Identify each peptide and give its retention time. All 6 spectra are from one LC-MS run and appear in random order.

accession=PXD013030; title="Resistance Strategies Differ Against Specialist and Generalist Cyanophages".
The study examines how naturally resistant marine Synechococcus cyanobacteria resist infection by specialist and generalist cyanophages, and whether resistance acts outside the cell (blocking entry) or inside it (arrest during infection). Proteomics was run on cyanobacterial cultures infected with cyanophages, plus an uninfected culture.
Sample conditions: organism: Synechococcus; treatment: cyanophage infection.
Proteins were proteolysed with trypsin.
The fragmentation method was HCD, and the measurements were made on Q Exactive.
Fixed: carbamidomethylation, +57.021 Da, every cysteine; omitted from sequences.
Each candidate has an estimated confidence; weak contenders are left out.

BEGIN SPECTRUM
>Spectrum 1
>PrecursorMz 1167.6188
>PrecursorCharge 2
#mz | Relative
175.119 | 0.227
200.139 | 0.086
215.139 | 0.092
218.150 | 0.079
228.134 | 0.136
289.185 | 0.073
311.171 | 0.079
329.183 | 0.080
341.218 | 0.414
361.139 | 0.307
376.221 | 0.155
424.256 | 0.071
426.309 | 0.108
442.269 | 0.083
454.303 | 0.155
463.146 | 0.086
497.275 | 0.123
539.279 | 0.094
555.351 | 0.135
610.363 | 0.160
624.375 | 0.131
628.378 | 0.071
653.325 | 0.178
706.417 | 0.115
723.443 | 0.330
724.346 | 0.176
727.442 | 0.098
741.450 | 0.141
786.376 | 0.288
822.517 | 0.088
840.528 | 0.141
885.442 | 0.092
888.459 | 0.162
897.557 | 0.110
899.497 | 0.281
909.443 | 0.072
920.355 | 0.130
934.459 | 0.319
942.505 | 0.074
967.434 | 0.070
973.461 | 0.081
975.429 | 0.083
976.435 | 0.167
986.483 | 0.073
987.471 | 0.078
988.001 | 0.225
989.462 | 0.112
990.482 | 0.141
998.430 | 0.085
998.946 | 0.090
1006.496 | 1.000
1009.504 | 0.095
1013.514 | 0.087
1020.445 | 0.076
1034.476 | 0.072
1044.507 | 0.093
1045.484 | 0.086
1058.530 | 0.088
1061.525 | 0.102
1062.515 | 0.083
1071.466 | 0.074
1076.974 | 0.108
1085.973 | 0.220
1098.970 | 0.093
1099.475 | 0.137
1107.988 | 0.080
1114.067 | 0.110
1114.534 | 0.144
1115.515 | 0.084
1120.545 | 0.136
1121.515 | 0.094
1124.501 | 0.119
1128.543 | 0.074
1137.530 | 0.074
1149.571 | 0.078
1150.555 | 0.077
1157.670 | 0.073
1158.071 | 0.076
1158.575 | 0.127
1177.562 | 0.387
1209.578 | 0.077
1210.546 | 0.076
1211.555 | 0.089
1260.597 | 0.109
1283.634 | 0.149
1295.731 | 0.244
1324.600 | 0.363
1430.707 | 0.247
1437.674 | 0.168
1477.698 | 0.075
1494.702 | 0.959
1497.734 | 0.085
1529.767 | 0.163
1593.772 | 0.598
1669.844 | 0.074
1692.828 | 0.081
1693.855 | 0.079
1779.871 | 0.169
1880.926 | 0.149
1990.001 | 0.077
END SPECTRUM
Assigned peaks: {"y2+ +AK": 218.150, "y3+ +A": 289.185, "y4+ +S": 376.221, "y5+ +Y": 539.279, "y6+ +N": 653.325, "y9+ +GQA": 909.443, "y10+ +P": 1006.496, "y11+ +N": 1120.545, "y12+ +G": 1177.562, "y13+ +M(ox)": 1324.600, "y14+ +L": 1437.674, "y15+ +G": 1494.702, "y16+ +V": 1593.772, "y17+ +V": 1692.828, "y18+ +S": 1779.871, "y19+ +T": 1880.926, "b3+ +IIN": 341.218, "b4+ +I": 454.303, "b5+ +T": 555.351, "b7+ +SV": 741.450, "b8+ +V": 840.528, "b11+ +GLM(ox)": 1157.670, "y2-H2O+": 200.139, "y10-NH3+": 989.462, "y13-CH4SO+": 1260.597, "y15-CH4SO+": 1430.707, "y16-CH4SO+": 1529.767, "b6-H2O+": 624.375, "b7-H2O+": 723.443, "b8-H2O+": 822.517, "a4+": 426.309, "internal-IT": 215.139, "internal-IN": 228.134, "internal-NIT-H2O": 311.171, "internal-NIT": 329.183, "internal-INIT": 442.269}
Top candidate: IINITSVVGLM(ox)GNPGQANYSAAK
Reliability: highly likely
Eluted at 177.0 min

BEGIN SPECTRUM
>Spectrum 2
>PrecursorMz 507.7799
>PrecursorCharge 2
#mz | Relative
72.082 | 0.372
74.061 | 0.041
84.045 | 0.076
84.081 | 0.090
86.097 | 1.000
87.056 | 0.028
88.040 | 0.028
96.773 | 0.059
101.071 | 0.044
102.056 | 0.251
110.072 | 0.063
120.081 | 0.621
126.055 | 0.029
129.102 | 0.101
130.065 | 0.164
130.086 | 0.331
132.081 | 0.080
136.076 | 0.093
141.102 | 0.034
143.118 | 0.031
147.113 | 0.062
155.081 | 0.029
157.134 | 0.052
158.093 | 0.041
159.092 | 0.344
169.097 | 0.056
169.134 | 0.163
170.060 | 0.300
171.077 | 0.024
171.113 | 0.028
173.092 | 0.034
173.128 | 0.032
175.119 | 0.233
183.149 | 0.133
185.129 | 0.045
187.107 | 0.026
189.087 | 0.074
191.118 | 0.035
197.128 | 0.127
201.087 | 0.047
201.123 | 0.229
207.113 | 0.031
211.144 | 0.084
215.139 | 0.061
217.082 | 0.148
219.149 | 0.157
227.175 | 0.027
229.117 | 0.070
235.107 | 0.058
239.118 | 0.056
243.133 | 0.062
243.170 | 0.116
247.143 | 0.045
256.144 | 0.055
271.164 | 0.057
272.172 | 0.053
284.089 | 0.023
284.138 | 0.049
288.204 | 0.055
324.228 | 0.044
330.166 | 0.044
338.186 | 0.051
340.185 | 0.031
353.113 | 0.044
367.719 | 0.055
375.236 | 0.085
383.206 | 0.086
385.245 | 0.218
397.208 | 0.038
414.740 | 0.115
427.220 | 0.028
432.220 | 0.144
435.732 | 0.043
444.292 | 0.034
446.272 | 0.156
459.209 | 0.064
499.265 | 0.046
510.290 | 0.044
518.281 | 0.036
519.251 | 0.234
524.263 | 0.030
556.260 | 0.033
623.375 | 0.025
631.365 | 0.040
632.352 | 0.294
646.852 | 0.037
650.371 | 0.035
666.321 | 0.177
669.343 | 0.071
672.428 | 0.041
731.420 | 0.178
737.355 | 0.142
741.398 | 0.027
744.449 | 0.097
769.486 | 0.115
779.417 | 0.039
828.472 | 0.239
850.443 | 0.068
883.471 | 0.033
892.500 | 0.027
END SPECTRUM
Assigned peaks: {"y1+ +R": 175.119, "y2+ +L": 288.204, "y3+ +S": 375.236, "y4+ +A": 446.272, "y5+ +W": 632.352, "y6+ +V": 731.420, "y7+ +P": 828.472, "y7++": 414.740, "b2+ +WP": 284.138, "b3+ +V": 383.206, "y1-NH3+": 158.093, "a2+": 256.144, "precursor-NH3++": 499.265, "imm V": 72.082, "imm L/I": 86.097, "imm W": 159.092}
Top candidate: WPVWASLR
Reliability: almost certain
Eluted at 177.7 min

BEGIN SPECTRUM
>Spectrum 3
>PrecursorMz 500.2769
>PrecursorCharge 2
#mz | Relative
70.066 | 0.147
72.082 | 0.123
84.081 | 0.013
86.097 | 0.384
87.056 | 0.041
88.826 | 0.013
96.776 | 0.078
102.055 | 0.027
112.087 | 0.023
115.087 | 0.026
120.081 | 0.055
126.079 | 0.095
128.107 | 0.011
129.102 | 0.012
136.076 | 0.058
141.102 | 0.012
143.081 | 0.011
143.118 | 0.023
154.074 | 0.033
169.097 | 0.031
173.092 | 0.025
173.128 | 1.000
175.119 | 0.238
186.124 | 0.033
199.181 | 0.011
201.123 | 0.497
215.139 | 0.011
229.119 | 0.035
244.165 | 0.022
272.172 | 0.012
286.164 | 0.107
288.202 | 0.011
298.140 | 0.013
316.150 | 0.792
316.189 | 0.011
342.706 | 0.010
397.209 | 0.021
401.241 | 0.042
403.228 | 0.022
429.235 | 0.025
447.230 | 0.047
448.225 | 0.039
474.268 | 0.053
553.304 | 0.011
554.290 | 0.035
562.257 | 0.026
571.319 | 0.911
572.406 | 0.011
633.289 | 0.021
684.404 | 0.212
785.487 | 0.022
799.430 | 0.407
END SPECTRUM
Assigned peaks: {"y1+ +R": 175.119, "y3+ +LD": 403.228, "y4+ +A": 474.268, "y5+ +P": 571.319, "y5++": 286.164, "y6+ +L": 684.404, "y6++": 342.706, "y7+ +D": 799.430, "b2+ +SL": 201.123, "b3+ +D": 316.150, "b4+ +L": 429.235, "y5-H2O+": 553.304, "y5-NH3+": 554.290, "b3-H2O+": 298.140, "a2+": 173.128, "a4+": 401.241, "internal-PA-CO": 141.102, "internal-PA": 169.097, "internal-LD": 229.119, "internal-DLPA": 397.209, "imm P": 70.066, "imm L/I": 86.097, "imm R-NH3": 112.087}
Top candidate: SLDLPALDR
Reliability: almost certain
Eluted at 139.8 min

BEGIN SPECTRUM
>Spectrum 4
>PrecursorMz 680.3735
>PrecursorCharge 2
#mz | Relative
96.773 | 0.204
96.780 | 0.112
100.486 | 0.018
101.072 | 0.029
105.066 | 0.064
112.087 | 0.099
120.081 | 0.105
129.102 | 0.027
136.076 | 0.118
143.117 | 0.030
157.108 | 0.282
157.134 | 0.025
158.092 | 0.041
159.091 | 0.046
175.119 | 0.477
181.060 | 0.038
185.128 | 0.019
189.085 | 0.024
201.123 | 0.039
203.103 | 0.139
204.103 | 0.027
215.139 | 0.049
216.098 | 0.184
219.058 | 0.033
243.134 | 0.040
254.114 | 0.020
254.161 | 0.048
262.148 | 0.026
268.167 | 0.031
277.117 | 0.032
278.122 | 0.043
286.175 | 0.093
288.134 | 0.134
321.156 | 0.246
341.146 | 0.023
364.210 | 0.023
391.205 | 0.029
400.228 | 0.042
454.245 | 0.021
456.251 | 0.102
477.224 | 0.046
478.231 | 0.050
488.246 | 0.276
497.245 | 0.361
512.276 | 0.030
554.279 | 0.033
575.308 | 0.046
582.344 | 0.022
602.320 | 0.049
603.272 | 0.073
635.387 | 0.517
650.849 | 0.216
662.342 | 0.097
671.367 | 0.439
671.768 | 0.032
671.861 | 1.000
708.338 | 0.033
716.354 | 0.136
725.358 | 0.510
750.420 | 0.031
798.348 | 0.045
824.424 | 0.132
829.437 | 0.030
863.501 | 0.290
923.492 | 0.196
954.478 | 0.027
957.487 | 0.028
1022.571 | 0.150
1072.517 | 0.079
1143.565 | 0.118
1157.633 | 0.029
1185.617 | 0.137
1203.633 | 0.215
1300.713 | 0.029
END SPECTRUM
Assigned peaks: {"y1+ +R": 175.119, "y5+": 635.387, "y6+ +D": 750.420, "y7+ +L": 863.501, "y10+ +PQD": 1203.633, "y10++": 602.320, "b2+ +RP": 254.161, "b4+ +QD": 497.245, "b6+ +LD": 725.358, "b7+ +V": 824.424, "b8+ +V": 923.492, "b9+ +V": 1022.571, "b10+ +Y": 1185.617, "y1-H2O+": 157.108, "y1-NH3+": 158.092, "y2-NH3+": 321.156, "b3-H2O+": 364.210, "b6-NH3+": 708.338, "a10+": 1157.633, "precursor-H2O++": 671.367, "precursor-NH3++": 671.861, "internal-PQD": 341.146, "imm Q": 101.072, "imm R-NH3": 112.087, "imm Y": 136.076}
Top candidate: RPQDLDVVVYR
Reliability: almost certain
Eluted at 107.9 min

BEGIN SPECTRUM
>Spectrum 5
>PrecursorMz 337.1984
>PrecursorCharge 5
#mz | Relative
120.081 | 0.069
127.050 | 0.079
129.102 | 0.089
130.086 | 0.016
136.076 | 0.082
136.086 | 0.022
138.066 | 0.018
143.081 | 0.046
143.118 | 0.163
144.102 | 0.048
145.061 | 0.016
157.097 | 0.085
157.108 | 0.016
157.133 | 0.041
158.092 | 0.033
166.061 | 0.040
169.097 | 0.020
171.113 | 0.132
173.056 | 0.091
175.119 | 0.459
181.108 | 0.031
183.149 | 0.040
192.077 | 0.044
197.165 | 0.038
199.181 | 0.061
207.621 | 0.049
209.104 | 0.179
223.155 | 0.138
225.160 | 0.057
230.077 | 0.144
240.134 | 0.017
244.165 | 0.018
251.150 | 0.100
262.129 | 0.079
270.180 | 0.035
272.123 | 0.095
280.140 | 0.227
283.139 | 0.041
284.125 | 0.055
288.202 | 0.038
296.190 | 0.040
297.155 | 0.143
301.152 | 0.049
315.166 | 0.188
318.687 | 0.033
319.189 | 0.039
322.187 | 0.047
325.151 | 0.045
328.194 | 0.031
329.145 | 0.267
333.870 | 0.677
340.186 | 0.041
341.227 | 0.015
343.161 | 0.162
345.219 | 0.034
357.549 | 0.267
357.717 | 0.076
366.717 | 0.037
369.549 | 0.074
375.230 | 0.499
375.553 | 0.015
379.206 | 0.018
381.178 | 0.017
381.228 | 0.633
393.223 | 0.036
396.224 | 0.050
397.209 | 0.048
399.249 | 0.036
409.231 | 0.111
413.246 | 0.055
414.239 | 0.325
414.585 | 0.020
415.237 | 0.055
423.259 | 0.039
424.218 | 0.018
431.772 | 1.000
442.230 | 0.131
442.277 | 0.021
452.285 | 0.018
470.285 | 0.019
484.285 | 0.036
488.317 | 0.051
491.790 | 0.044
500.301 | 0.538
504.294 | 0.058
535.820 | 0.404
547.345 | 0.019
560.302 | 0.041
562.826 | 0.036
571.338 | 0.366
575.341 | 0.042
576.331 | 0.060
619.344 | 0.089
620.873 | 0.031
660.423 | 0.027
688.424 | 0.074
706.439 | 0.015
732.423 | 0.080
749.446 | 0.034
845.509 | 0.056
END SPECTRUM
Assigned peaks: {"y1+ +R": 175.119, "y3+ +PH": 409.231, "y5++ +AR": 318.687, "y6+ +I": 749.446, "y6++": 375.230, "y7++ +I": 431.772, "y8++ +H": 500.301, "y8+++": 333.870, "y9++ +A": 535.820, "y9+++": 357.549, "y10++ +A": 571.338, "y10+++": 381.228, "y11++ +V": 620.873, "b2+ +VG": 157.097, "b3+ +D": 272.123, "b4+ +G": 329.145, "b5+ +L": 442.230, "y1-H2O+": 157.108, "y1-NH3+": 158.092, "y5-NH3+": 619.344, "y6-NH3+": 732.423, "y6-NH3++": 366.717, "y7-NH3+": 845.509, "y7-NH3++": 423.259, "y8-NH3++": 491.790, "y10-NH3++": 562.826, "b5-H2O+": 424.218, "a2+": 129.102, "a4+": 301.152, "internal-AA": 143.081, "internal-GL-CO": 143.118, "internal-GD-CO": 145.061, "internal-GL": 171.113, "internal-GD": 173.056, "internal-AH-CO": 181.108, "internal-AH": 209.104, "internal-HI-CO": 223.155, "internal-GDG": 230.077, "internal-HI": 251.150, "internal-GLV": 270.180, "internal-AAH": 280.140, "internal-AHI": 322.187, "internal-IAR": 341.227, "internal-GDGL": 343.161, "internal-VAAH": 379.206, "internal-AAHI": 393.223}
Top candidate: VGDGLVAAHIIARPHR
Reliability: almost certain
Eluted at 95.7 min

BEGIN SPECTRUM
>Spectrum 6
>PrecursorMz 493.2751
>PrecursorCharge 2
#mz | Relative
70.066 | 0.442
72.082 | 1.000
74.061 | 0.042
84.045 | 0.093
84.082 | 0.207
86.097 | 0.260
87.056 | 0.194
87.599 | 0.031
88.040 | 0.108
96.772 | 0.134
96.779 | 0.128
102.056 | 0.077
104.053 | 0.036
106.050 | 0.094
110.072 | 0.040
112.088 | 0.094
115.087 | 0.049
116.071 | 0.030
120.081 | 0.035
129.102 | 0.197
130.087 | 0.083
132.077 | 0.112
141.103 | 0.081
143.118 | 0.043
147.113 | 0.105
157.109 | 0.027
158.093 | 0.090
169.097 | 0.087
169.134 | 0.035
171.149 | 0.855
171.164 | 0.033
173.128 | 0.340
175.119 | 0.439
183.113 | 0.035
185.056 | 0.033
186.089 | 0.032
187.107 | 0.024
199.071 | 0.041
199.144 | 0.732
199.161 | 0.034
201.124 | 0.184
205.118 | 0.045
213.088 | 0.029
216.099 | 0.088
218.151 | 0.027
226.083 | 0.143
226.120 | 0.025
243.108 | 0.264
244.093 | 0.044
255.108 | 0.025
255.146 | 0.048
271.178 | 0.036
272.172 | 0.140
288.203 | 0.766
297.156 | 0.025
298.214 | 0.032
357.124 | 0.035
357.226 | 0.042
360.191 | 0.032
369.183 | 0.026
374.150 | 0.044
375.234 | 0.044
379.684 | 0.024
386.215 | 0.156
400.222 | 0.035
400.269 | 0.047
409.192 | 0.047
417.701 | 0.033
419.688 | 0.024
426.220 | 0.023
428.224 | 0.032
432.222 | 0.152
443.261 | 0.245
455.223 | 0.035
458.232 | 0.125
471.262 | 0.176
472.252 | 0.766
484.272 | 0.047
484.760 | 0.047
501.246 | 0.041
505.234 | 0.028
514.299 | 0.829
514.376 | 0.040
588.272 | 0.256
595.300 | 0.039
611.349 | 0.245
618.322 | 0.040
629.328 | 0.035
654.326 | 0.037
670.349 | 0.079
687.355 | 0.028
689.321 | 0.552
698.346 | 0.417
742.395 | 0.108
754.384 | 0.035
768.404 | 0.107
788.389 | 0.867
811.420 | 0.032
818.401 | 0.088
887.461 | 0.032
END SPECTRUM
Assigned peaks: {"y1+ +R": 175.119, "y2+ +L": 288.203, "y4+ +PE": 514.299, "y5+ +D": 629.328, "b2+ +TV": 201.124, "b3+ +R": 357.226, "b4+ +D": 472.252, "b6+ +PE": 698.346, "y1-H2O+": 157.109, "y1-NH3+": 158.093, "y2-NH3+": 271.178, "y3-NH3+": 400.222, "y6-NH3+": 768.404, "b2-H2O+": 183.113, "b4-NH3+": 455.223, "a1+": 74.061, "a2+": 173.128, "a6+": 670.349, "precursor-H2O++": 484.272, "precursor-NH3++": 484.760, "internal-DP": 213.088, "imm P": 70.066, "imm V": 72.082, "imm E-H2O": 84.045, "imm L/I": 86.097, "imm D": 88.040, "imm E": 102.056, "imm R-NH3": 112.088}
Top candidate: TVRDPELR
Reliability: highly likely
Probable co-eluting peptide: VVVTSDNPR (2+), giving b2+ 199.144, y2+ 272.172, b3+ 298.214, y3+ 386.215, y4+ 501.246, y5+ 588.272, y6+ 689.321, y7+ 788.389, y8+ 887.461
Eluted at 51.9 min